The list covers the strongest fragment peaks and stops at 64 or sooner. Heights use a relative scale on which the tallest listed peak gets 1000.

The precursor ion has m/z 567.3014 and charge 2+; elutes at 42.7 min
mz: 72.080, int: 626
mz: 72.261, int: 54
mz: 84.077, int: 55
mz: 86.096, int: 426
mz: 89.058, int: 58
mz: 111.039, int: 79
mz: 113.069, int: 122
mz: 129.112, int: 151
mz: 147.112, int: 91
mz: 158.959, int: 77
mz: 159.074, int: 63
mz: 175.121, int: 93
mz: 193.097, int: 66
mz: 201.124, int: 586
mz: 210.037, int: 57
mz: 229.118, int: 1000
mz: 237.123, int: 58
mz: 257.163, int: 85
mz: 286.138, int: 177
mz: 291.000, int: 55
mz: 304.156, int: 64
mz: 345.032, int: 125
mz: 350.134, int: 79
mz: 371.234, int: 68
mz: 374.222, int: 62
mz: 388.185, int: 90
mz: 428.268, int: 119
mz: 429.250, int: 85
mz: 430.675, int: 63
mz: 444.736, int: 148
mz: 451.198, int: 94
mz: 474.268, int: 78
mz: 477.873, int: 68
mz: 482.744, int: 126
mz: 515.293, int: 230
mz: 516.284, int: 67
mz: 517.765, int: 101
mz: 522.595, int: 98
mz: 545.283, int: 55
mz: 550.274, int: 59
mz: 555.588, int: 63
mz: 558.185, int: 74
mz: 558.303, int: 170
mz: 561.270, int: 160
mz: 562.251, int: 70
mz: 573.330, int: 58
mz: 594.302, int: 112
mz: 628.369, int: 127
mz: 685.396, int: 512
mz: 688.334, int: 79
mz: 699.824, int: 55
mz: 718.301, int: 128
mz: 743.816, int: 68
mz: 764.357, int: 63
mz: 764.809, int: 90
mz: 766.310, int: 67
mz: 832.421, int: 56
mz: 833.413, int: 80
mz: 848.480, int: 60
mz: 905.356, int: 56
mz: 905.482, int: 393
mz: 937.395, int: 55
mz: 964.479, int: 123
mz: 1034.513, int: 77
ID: VEGYGLSGPVR
Reliability: 0.99
Mods: none
Error: +0.5 ppm
Intensity explained: 57%
From protein: Uncharacterized protein (HFX_0909, I3R320)
Protein positions: 65-75
Precursor neutral mass: 1132.588 Da
Order not shown by the fragments: S7-G8, P9-V10
Assignments:
mz: 72.080, int: 626 "Imm-V"
mz: 72.261, int: 54 "unassigned"
mz: 84.077, int: 55 "unassigned"
mz: 86.096, int: 426 "Imm-L/I"
mz: 89.058, int: 58 "unassigned"
mz: 111.039, int: 79 "unassigned"
mz: 113.069, int: 122 "unassigned"
mz: 129.112, int: 151 "Imm-R"
mz: 147.112, int: 91 "unassigned"
mz: 158.959, int: 77 "unassigned"
mz: 159.074, int: 63 "unassigned"
mz: 175.121, int: 93 "y1"
mz: 193.097, int: 66 "unassigned"
mz: 201.124, int: 586 "a2"
mz: 210.037, int: 57 "unassigned"
mz: 229.118, int: 1000 "b2"
mz: 237.123, int: 58 "unassigned"
mz: 257.163, int: 85 "y2-17"
mz: 286.138, int: 177 "b3"
mz: 291.000, int: 55 "unassigned"
mz: 304.156, int: 64 "unassigned"
mz: 345.032, int: 125 "unassigned"
mz: 350.134, int: 79 "internal EGY"
mz: 371.234, int: 68 "y3"
mz: 374.222, int: 62 "unassigned"
mz: 388.185, int: 90 "unassigned"
mz: 428.268, int: 119 "unassigned"
mz: 429.250, int: 85 "unassigned"
mz: 430.675, int: 63 "unassigned"
mz: 444.736, int: 148 "y9-17^2"
mz: 451.198, int: 94 "unassigned"
mz: 474.268, int: 78 "unassigned"
mz: 477.873, int: 68 "unassigned"
mz: 482.744, int: 126 "unassigned"
mz: 515.293, int: 230 "y5"
mz: 516.284, int: 67 "unassigned"
mz: 517.765, int: 101 "y10^2"
mz: 522.595, int: 98 "unassigned"
mz: 545.283, int: 55 "unassigned"
mz: 550.274, int: 59 "unassigned"
mz: 555.588, int: 63 "unassigned"
mz: 558.185, int: 74 "unassigned"
mz: 558.303, int: 170 "unassigned"
mz: 561.270, int: 160 "unassigned"
mz: 562.251, int: 70 "unassigned"
mz: 573.330, int: 58 "unassigned"
mz: 594.302, int: 112 "unassigned"
mz: 628.369, int: 127 "y6"
mz: 685.396, int: 512 "y7"
mz: 688.334, int: 79 "b7-18"
mz: 699.824, int: 55 "unassigned"
mz: 718.301, int: 128 "unassigned"
mz: 743.816, int: 68 "unassigned"
mz: 764.357, int: 63 "unassigned"
mz: 764.809, int: 90 "unassigned"
mz: 766.310, int: 67 "unassigned"
mz: 832.421, int: 56 "unassigned"
mz: 833.413, int: 80 "unassigned"
mz: 848.480, int: 60 "unassigned"
mz: 905.356, int: 56 "unassigned"
mz: 905.482, int: 393 "y9"
mz: 937.395, int: 55 "unassigned"
mz: 964.479, int: 123 "unassigned"
mz: 1034.513, int: 77 "y10"

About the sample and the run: The sample was taken from Haloferax mediterranei ATCC 33500. The sample: strain: R-4 (ATCC 33500); material: membrane fraction (detergent micelles); genotype: wild type; treatment: anaerobic with 50 mM nitrate (denitrifying); time: 6 days anaerobic incubation; medium: 20% salt water with 0.5% yeast extract; extract: Triton X-100 solubilised membrane proteins; method: reversed-phase peptide LC, positive ESI QTOF, Auto MS/MS. The protein sample was treated with trypsin for digestion. Fragmented using CID.